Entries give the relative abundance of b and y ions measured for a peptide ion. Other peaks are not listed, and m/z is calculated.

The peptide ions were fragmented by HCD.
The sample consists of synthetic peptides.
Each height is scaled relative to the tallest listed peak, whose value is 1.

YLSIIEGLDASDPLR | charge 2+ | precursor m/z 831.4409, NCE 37
175.119 0.141 <y1> | 277.155 0.283 <b2> | 288.203 0.006 <y2> | 364.187 0.185 <b3> | 385.256 1.000 <y3> | 387.193 0.048 <y7++> | 477.271 0.021 <b4> | 500.283 0.048 <y4> | 587.315 0.031 <y5> | 658.352 0.240 <y6> |
773.379 0.090 <y7> | 886.463 0.034 <y8> | 943.484 0.245 <y9> | 1072.527 0.222 <y10> | 1185.611 0.206 <y11> | 1298.695 0.033 <y12> | 1385.727 0.096 <y13> | 1498.811 0.005 <y14>

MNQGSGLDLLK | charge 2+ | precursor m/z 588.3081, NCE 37
147.113 0.705 <y1> | 246.091 0.543 <b2> | 260.197 0.541 <y2> | 373.226 0.021 <y7++> | 373.281 0.442 <y3> | 488.308 0.473 <y4> | 601.392 0.167 <y5> | 658.413 0.536 <y6> | 745.445 0.396 <y7> | 802.467 1.000 <y8> |
930.525 0.116 <y9> | 1044.568 0.128 <y10>

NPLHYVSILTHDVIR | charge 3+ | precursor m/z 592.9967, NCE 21
175.119 0.068 <y1> | 212.103 0.105 <b2> | 320.182 0.157 <y5++> | 325.187 0.209 <b3> | 370.706 0.071 <y6++> | 387.271 0.068 <y3> | 427.248 0.093 <y7++> | 462.246 0.131 <b4> | 462.751 0.041 <b8++> | 502.298 0.132 <y4> |
519.293 0.102 <b9++> | 527.306 0.068 <y9++> | 576.840 0.076 <y10++> | 625.309 0.044 <b5> | 638.346 0.115 <b11++> | 639.357 0.185 <y5> | 658.372 0.431 <y11++> | 695.859 0.096 <b12++> | 724.378 0.046 <b6> | 726.902 1.000 <y12++> |
740.405 0.236 <y6> | 783.444 0.195 <y13++> | 801.936 0.043 <b14++> | 811.410 0.049 <b7> | 853.489 0.086 <y7> | 924.494 0.113 <b8> | 1037.578 0.063 <b9>

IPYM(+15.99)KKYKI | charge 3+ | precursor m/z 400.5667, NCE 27
132.102 0.016 <y1> | 211.144 0.012 <b2> | 260.197 0.039 <y2> | 276.181 0.004 <y4++> | 340.229 0.004 <y5++> | 389.220 0.002 <b6++> | 413.746 0.019 <y6++> | 423.260 0.024 <y3> | 470.752 0.003 <b7++> | 495.278 0.175 <y7++> |
534.799 0.057 <b8++> | 543.804 1.000 <y8++> | 551.355 0.027 <y4> | 679.450 0.031 <y5> | 826.486 0.050 <y6> | 989.549 0.030 <y7>

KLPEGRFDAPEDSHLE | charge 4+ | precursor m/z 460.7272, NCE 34
148.060 0.409 <y1> | 242.186 0.302 <b2> | 261.145 0.091 <y2> | 300.635 0.011 <y5++> | 315.171 0.018 <b8+++> | 339.239 0.025 <b3> | 371.201 0.016 <b10+++> | 398.203 0.169 <y3> | 413.682 0.232 <y7++> | 468.282 0.011 <b4> |
472.253 0.700 <b8++> | 485.235 0.195 <y4> | 507.772 1.000 <b9++> | 556.298 0.031 <b10++> | 600.262 0.369 <y5> | 620.820 0.013 <b11++> | 678.333 0.016 <b12++> | 729.305 0.134 <y6> | 826.358 0.035 <y7>

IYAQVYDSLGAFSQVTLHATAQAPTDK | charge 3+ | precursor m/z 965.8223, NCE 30
147.113 0.108 <y1> | 277.155 1.000 <b2> | 348.192 0.266 <b3> | 460.240 0.936 <y4> | 476.250 0.264 <b4> | 531.277 0.373 <y5> | 575.319 0.261 <b5> | 730.373 0.303 <y7> | 784.407 0.136 <y15++> | 831.421 0.269 <y8> |
857.942 0.132 <y16++> | 893.460 0.157 <y17++> | 902.458 0.317 <y9> | 921.971 0.641 <y18++> | 978.513 0.267 <y19++> | 1022.029 0.306 <y20++> | 1039.517 0.560 <y10> | 1079.542 0.494 <y21++> | 1152.601 0.312 <y11> | 1161.074 0.758 <y22++> |
1181.584 0.348 <b11> | 1210.608 0.308 <y23++> | 1253.648 0.464 <y12> | 1352.717 0.110 <y13>

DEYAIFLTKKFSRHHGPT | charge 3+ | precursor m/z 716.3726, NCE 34
120.066 0.015 <y1> | 217.118 0.205 <y2> | 245.077 1.000 <b2> | 274.140 0.083 <y3> | 408.140 0.443 <b3> | 411.199 0.273 <y4> | 469.733 0.017 <y8++> | 479.177 0.234 <b4> | 533.781 0.040 <y9++> | 548.258 0.057 <y5> |
592.261 0.025 <b5> | 597.828 0.088 <y10++> | 648.352 0.207 <y11++> | 704.359 0.035 <y6> | 704.894 0.171 <y12++> | 778.428 0.437 <y13++> | 791.391 0.128 <y7> | 834.970 0.264 <y14++> | 870.489 0.275 <y15++> | 938.459 0.278 <y8> |
952.021 0.159 <y16++> | 1066.554 0.234 <y9> | 1194.649 0.119 <y10> | 1295.697 0.103 <y11> | 1408.781 0.040 <y12> | 1555.849 0.018 <y13>

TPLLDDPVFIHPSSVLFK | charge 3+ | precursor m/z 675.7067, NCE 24
147.113 0.084 <y1> | 199.108 0.287 <b2> | 294.181 0.134 <y2> | 312.192 0.417 <b3> | 389.229 0.034 <y7++> | 407.265 0.064 <y3> | 425.276 0.235 <b4> | 457.758 0.164 <y8++> | 514.300 0.044 <y9++> | 540.303 0.080 <b5> |
587.835 0.105 <y10++> | 624.835 0.397 <b11++> | 655.330 0.252 <b6> | 673.361 0.015 <b12++> | 680.398 0.035 <y6> | 685.895 0.836 <y12++> | 743.409 0.252 <y13++> | 752.383 0.014 <b7> | 760.393 0.015 <b14++> | 777.451 0.715 <y7> |
800.922 1.000 <y14++> | 809.927 0.039 <b15++> | 851.451 0.079 <b8> | 857.464 0.748 <y15++> | 866.469 0.099 <b16++> | 914.006 0.512 <y16++> | 914.509 0.796 <y8> | 940.004 0.034 <b17++> | 962.533 0.037 <y17++> | 998.519 0.097 <b9> |
1027.594 0.071 <y9> | 1111.603 0.125 <b10> | 1174.662 0.048 <y10> | 1248.662 0.011 <b11> | 1273.730 0.007 <y11> | 1370.783 0.009 <y12>

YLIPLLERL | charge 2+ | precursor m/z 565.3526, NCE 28
132.102 0.006 <y1> | 277.155 0.551 <b2> | 288.203 0.010 <y2> | 370.737 0.209 <y6++> | 390.239 0.044 <b3> | 417.246 0.017 <y3> | 427.279 0.061 <y7++> | 530.330 0.039 <y4> | 643.414 0.039 <y5> | 740.466 1.000 <y6> |
853.551 0.160 <y7> | 966.635 0.013 <y8>

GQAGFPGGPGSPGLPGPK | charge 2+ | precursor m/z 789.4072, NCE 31
186.087 0.109 <b2> | 244.166 0.033 <y2> | 257.124 0.060 <b3> | 301.187 0.024 <y3> | 314.146 0.083 <b4> | 398.240 0.377 <y4> | 453.756 0.031 <y10++> | 461.214 0.138 <b5> | 482.267 0.028 <y11++> | 510.777 0.003 <y12++> |
511.324 0.016 <y5> | 558.267 0.005 <b6> | 559.304 0.596 <y13++> | 568.345 0.012 <y6> | 615.289 0.011 <b7> | 632.838 0.085 <y14++> | 665.398 0.347 <y7> | 672.310 0.020 <b8> | 696.867 0.003 <y16++> | 752.430 0.038 <y8> |
809.452 0.028 <y9> | 906.504 0.168 <y10> | 913.416 0.012 <b11> | 963.526 0.127 <y11> | 1020.547 0.121 <y12> | 1117.600 1.000 <y13> | 1180.575 0.013 <b14> | 1264.668 0.020 <y14> | 1321.690 0.024 <y15> | 1392.727 0.018 <y16>

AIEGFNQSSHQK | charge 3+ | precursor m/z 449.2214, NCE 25
147.113 0.036 <y1> | 185.128 0.251 <b2> | 275.171 0.056 <y2> | 293.651 0.005 <y5++> | 314.171 0.015 <b3> | 357.680 0.005 <y6++> | 412.230 0.040 <y3> | 414.702 0.059 <y7++> | 488.236 0.089 <y8++> | 499.262 0.059 <y4> |
516.747 0.348 <y9++> | 518.261 0.003 <b5> | 581.268 1.000 <y10++> | 586.294 0.158 <y5> | 637.810 0.058 <y11++> | 714.353 0.063 <y6> | 828.396 0.101 <y7> | 975.464 0.010 <y8> | 1032.486 0.008 <y9>

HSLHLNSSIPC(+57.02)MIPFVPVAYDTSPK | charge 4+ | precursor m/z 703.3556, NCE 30
147.113 0.040 <y1> | 244.166 0.072 <y2> | 331.198 0.014 <y3> | 432.245 0.077 <y4> | 438.720 0.102 <b8++> | 475.241 0.018 <b4> | 489.251 0.217 <y9++> | 495.262 0.244 <b9++> | 538.785 0.050 <y10++> | 543.788 0.070 <b10++> |
547.272 0.047 <y5> | 623.803 0.610 <b11++> | 644.327 0.028 <b17+++> | 660.845 0.103 <y12++> | 689.324 0.289 <b12++> | 710.336 0.070 <y6> | 745.866 0.188 <b13++> | 781.373 0.190 <y7> | 789.400 0.048 <b7> | 794.392 0.020 <b14++> |
867.926 0.017 <b15++> | 876.432 0.058 <b8> | 880.441 0.069 <y8> | 977.494 1.000 <y9> | 989.516 0.510 <b9> | 1076.562 0.066 <y10> | 1223.631 0.024 <y11> | 1246.600 0.027 <b11> | 1320.683 0.502 <y12> | 1490.724 0.019 <b13>

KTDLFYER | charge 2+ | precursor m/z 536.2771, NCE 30
175.119 0.145 <y1> | 230.150 0.070 <b2> | 304.162 0.032 <y2> | 345.177 0.096 <b3> | 458.261 0.034 <b4> | 467.225 0.138 <y3> | 605.329 0.024 <b5> | 614.293 0.326 <y4> | 727.377 0.370 <y5> | 768.393 0.016 <b6> |
842.404 0.683 <y6> | 897.435 0.022 <b7> | 943.452 1.000 <y7>

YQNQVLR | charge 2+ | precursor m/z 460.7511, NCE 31
175.119 0.137 <y1> | 288.203 0.115 <y2> | 292.129 0.224 <b2> | 315.190 0.007 <y5++> | 379.219 0.040 <y6++> | 387.271 0.098 <y3> | 406.172 0.020 <b3> | 515.330 0.124 <y4> | 534.231 0.009 <b4> | 629.373 1.000 <y5> |
633.299 0.010 <b5> | 757.432 0.169 <y6>